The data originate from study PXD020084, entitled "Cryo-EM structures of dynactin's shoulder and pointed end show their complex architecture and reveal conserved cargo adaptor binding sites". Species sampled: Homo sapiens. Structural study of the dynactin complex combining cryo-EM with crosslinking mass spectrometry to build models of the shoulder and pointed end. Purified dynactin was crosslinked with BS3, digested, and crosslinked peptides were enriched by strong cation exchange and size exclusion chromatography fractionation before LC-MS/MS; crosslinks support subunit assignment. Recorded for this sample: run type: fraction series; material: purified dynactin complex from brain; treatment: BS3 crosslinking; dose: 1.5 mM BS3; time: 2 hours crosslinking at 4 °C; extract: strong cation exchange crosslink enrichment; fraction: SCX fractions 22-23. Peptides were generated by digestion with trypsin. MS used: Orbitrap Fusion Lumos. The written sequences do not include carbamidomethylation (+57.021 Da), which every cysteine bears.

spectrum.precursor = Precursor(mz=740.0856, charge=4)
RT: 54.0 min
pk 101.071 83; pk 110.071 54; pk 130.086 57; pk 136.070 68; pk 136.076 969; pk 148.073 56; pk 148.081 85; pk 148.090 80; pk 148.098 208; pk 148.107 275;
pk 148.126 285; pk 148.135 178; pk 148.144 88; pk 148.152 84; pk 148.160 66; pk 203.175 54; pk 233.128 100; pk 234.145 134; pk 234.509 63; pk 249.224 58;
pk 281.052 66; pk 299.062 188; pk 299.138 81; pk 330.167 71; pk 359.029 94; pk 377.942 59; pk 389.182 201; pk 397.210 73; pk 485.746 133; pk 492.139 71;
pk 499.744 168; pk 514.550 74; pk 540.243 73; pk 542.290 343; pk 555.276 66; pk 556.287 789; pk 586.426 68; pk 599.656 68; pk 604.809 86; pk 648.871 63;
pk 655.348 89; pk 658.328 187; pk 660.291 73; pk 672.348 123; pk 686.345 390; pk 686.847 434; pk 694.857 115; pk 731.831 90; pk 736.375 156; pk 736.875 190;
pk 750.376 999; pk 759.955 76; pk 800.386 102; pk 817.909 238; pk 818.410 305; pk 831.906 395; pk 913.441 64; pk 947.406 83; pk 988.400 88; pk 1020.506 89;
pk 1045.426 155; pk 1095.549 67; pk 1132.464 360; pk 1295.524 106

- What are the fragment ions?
  234.145 [y2]; 397.210 [y3]; 988.400 [y8]; 1045.426 [y9]; 1132.464 [y10]; 1295.524 [y11]; 658.328 [b5]; 499.744 [b8^2]; 556.287 [b9^2]; 604.809 [b10^2]; 686.345 [b11^2]; 750.376 [b12^2]; 831.906 [b13^2]; 913.441 [b14^2]; 130.086 [y1-NH3]; 389.182 [internal PYQ]; 101.071 [immonium Q]; 136.076 [immonium Y]; 686.847 [b11^2 iso1]

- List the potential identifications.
  RTREDGPWIPYQYYSGSCENTYSK (0.99)

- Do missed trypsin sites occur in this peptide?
  Total missed: 2 (after R1 and R3).

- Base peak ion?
  m/z 750.376 corresponds to b12^2, i.e. the first 12 residues (RTREDGPWIPYQ), charge 2+.

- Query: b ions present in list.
  b5, b8, b9, b10, b11, b12, b13 and b14.

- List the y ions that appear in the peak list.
  y2, y3, y8, y9, y10 and y11.